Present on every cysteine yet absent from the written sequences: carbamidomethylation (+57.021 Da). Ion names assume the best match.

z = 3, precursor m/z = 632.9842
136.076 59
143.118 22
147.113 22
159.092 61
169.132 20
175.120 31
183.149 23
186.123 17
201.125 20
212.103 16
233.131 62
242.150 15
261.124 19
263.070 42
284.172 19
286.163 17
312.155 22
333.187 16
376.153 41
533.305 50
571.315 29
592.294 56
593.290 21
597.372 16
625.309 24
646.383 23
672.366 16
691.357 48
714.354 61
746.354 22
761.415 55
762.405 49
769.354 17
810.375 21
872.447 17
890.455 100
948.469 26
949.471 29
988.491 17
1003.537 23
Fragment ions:
mz,ion
147.113,y1
592.294,y6
691.357,y7
762.405,y8
948.469,y9
949.471,b8
136.076,immonium Y
159.092,immonium W
Candidates:
* EQGKEYTIWAVSGDSVK, strong
Chemical formula: C84H129N21O29
Mass error: +2.2 ppm
Cleavages seen: 5 of 16
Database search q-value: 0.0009
Protein: PTS system lichenan-specific transporter subunit IIB (BATR1942_17250, A0ABN3ZEJ8)
Order not fixed by the main ion series: E1-I8, S12-V16

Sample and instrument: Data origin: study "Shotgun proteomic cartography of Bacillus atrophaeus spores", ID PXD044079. The sample material stems from Bacillus atrophaeus ATCC 9372. The digesting enzyme was trypsin. Spectra were acquired on Q Exactive HF.